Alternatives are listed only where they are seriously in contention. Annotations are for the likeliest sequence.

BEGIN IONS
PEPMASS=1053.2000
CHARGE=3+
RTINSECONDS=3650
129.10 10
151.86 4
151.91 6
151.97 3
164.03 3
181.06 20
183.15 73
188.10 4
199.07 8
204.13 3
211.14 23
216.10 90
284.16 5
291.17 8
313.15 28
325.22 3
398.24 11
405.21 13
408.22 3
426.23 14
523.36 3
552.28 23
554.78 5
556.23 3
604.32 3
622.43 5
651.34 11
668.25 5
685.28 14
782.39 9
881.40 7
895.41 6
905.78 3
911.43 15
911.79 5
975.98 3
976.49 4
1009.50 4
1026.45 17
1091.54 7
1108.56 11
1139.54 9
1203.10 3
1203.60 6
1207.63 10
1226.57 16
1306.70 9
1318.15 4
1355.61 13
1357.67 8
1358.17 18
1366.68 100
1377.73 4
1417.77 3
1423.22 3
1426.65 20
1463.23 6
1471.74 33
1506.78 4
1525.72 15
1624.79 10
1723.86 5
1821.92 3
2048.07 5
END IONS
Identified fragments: [(129.10, "y1-H2O"), (183.15, "int. PI-CO"), (188.10, "a2"), (199.07, "b2-NH3"), (204.13, "y2"), (211.14, "int. PI"), (216.10, "b2"), (291.17, "y3"), (313.15, "b3"), (325.22, "int. PVK"), (398.24, "a4"), (405.21, "y4"), (408.22, "b4-H2O"), (426.23, "b4"), (523.36, "int. PVKVV"), (552.28, "y5"), (556.23, "int. PTENN"), (622.43, "int. PVKVVV"), (651.34, "y6"), (685.28, "int. PTENNE"), (782.39, "y7"), (911.43, "y8"), (1026.45, "y9"), (1139.54, "y10"), (1203.10, "y22++"), (1203.60, "y22++ M+1"), (1226.57, "y11"), (1318.15, "y24++"), (1355.61, "y12"), (1357.67, "y25-H2O++"), (1358.17, "y25-NH3++"), (1366.68, "y25++"), (1423.22, "y26++"), (1426.65, "y13"), (1463.23, "y27-NH3++"), (1471.74, "y27++"), (1525.72, "y14"), (1624.79, "y15"), (1723.86, "y16"), (2048.07, "y19")]
Candidates:
#1 SQPIPTENNEPVKVVVAESLDEMVFNSGK (99%)
Formula: C137H221N35O48S | Precursor mass error: +4.2 ppm | Bonds covered: 21 of 28 | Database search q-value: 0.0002

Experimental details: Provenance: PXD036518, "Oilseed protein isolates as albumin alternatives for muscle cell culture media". The digesting enzyme was trypsin. The instrument was Orbitrap Exploris 480, and the fragmentation method was HCD.